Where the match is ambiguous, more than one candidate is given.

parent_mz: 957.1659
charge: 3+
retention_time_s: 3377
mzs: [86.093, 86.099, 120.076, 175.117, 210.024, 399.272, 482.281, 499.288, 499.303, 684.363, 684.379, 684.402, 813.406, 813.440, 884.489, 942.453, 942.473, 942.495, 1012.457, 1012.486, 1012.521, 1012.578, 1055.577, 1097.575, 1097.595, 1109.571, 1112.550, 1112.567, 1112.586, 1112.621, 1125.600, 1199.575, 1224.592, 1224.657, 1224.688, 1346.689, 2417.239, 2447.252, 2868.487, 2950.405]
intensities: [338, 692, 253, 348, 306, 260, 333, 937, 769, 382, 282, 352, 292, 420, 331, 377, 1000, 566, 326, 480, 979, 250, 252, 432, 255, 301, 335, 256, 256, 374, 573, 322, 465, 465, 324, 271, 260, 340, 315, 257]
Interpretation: NLEEREIGAIVLGEFSGIEEGQPVQR
ID confidence: probable, 90%
Formula: C124H201N35O43 | Theoretical neutral mass: 2868.4618 Da | Error: +4.9 ppm | Backbone bonds with an ion: 10 of 25 | Organism: Streptomyces globisporus | Precursor neutral mass: 2868.476 Da | Termini: one end was not made by the enzyme
Fragment matches: 86.099: immonium L/I | 175.117: y1 | 482.281: y4-17 | 499.303: y4 | 684.379: y6 | 813.406: y7 | 942.473: y8 | 1012.521: b9 | 1097.595: a10 | 1112.567: y10 | 1125.600: b10 | 1224.657: b11 | 1346.689: y12

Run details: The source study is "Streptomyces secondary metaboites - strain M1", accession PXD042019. Source species: Streptomyces globisporus. The sample: strain: M1 (rhizosphere isolate); material: mycelium (intracellular proteins); time: 3 days; extract: tryptic/Lys-C peptides of TCA-precipitated protein. Proteins were subjected to digestion with trypsin. Instrument = TripleTOF 5600.